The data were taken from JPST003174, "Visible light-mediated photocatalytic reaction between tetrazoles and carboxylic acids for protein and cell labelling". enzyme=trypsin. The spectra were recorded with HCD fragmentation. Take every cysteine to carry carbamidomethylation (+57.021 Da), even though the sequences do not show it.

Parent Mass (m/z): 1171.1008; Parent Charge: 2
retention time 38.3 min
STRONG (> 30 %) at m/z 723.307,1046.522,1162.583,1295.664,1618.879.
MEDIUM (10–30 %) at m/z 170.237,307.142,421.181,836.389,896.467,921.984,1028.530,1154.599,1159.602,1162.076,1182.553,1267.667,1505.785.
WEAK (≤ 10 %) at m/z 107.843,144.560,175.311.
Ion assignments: 307.14 = y(2); 421.18 = y(3); 723.31 = y(6); 836.39 = y(7); 1046.52 = y(9); 1159.60 = y(10); 921.98 = y(16) 2+; 896.47 = b(8); 1295.66 = b(12); 1505.79 = b(14); 1618.88 = b(15); 1028.53 = y(9)-H2O; 1267.67 = a(12); 1162.08 = p-H2O 2+; 1162.58 = p-NH3 2+
Candidate sequences:
  ANTPDRLQQASLPLLSNTNCK, strong
Modifications: only the fixed ones
Formula: C97H165N31O34S
Theoretical neutral mass: 2340.1856 Da
Precursor mass error: +0.6 ppm
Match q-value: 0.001
Cleavage: one end was not made by the enzyme